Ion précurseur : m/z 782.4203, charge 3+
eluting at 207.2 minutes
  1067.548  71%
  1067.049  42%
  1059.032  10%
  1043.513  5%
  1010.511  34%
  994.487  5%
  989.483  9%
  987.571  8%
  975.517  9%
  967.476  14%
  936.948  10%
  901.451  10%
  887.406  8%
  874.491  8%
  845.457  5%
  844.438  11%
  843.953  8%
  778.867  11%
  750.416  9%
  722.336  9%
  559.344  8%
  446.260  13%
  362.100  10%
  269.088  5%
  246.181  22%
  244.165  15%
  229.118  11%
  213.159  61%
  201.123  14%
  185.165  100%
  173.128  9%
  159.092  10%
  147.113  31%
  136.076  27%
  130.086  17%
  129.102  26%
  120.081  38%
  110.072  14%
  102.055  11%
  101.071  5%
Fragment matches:
m/z 147.113: y1 +K
m/z 246.181: y2 +V
m/z 446.260: y4 +AE
m/z 559.344: y5 +I
m/z 874.491: y8 +DSI
m/z 987.571: y9 +L
m/z 843.953: y15++
m/z 1010.511: y18++ +SMD
m/z 1067.049: y19++ +L
m/z 213.159: b2 +VI
m/z 129.102: y1-H2O
m/z 130.086: y1-NH3
m/z 185.165: a2
m/z 173.128: internal LS-CO
m/z 201.123: internal LS
m/z 229.118: internal LD
m/z 102.055: imm(E)
m/z 1067.548: y19++ iso1
Matches:
1. VILSMDNNRSLDLDSIIAEVK: 0.99
Mods: none | Chemical formula: C100H173N27O35S | Theoretical neutral mass: 2344.2308 Da | Mass error: +3.5 ppm | Share of listed intensity explained: 67% | Backbone bonds with an ion: 9 of 20 | Source protein: Keratin, type II cytoskeletal 1 (KRT1, P04264) | Residues: 335-355 | Species: Homo sapiens | Observed mass: 2344.239 Da | Order not shown by the fragments: V1-I2, S4-D6, N7-D12, D14-I16, A18-E19

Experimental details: Sample from Homo sapiens. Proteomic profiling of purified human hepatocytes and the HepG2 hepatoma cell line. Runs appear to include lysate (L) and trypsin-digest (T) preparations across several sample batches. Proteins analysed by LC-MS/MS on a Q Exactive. Sample conditions: method: Q Exactive, LC-MS/MS. Fragmentation = HCD.